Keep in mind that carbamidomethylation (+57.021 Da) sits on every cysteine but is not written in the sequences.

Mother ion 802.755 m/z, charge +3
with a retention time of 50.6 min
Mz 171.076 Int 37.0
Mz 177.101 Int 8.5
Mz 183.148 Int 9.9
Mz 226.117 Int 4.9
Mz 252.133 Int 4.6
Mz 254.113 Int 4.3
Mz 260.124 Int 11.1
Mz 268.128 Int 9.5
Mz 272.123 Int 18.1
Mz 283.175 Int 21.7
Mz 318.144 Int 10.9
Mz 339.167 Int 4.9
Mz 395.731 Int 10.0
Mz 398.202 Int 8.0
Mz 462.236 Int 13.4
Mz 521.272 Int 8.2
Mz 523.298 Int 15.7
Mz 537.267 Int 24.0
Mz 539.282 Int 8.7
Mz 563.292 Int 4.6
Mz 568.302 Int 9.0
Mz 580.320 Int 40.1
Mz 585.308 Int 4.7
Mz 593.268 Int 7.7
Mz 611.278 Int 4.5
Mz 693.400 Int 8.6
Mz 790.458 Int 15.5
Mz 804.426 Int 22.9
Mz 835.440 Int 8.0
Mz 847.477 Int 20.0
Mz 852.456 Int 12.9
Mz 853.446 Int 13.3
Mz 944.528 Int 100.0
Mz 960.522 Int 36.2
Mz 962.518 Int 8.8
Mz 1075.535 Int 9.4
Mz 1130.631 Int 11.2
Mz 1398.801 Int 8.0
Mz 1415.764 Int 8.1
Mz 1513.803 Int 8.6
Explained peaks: 523.298 = y5, 580.320 = y6, 693.400 = y7, 790.458 = y8, 395.731 = y8++, 847.477 = y9, 944.528 = y10, 1513.803 = y16, 962.518 = y21++, 171.076 = b2, 268.128 = b3, 611.278 = b8, 563.292 = y6-NH3, 593.268 = b8-H2O, 226.117 = GAP internal, 252.133 = PGP internal, 283.175 = PGK internal, 398.202 = PGKD internal
Proposed sequence: GP[Oxidation]PGSAGAPGKDGLNGLPGPIGPPGPR (very low) or GPP[Oxidation]GSAGAPGKDGLNGLPGPIGPPGPR (very low)

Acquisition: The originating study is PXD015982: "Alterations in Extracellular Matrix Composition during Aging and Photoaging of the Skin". Derived from Homo sapiens. Sample details: material: skin, forearm (sun-exposed); extract: insoluble ECM fraction (CNBr digest). enzyme=trypsin. For these measurements the instrument was LTQ Orbitrap Velos.